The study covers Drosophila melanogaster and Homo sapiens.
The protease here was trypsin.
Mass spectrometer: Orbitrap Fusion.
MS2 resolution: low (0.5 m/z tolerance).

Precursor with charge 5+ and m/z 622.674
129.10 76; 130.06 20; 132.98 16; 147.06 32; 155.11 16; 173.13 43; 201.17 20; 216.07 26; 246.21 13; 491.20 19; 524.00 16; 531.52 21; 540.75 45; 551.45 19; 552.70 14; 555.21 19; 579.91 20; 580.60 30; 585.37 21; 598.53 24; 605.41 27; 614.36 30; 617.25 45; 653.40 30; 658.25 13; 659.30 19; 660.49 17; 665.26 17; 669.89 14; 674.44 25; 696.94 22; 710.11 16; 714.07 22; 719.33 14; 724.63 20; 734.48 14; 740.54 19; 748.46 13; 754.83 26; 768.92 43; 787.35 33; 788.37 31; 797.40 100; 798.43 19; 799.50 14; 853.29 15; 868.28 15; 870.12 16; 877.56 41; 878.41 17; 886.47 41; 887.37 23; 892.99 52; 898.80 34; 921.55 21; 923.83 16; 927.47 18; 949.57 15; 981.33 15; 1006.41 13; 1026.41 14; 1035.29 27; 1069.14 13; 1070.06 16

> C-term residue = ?
K (lysine).

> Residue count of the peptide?
Peptide length = 30 residues.

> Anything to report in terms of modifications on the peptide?
Yes (carbamidomethylation on C16).

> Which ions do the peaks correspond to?
147.06 y1 +K | 246.21 y2 +V | 653.40 y5 +EDY | 927.47 y7 +HH | 696.94 y11++ | 740.54 y12++ +S | 768.92 y13++ +G | 797.40 y14++ +G | 877.56 y15++ +C[+57.0215] | 949.57 y17++ +GS | 1006.41 y19++ +GG | 898.80 y26+++ | 201.17 b2 +LS | 787.35 b17++ | 129.10 y1-H2O | 669.89 b15-H2O++ | 173.13 a2 | 614.36 b6-H2O or y16+++ | 1035.29 y20++ or b22++

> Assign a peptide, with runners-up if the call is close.
LSSQESNHSAGGGGSC[+57.0215]GGSSHQIHHEDYVK (99%)

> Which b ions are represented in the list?
b2 and b17.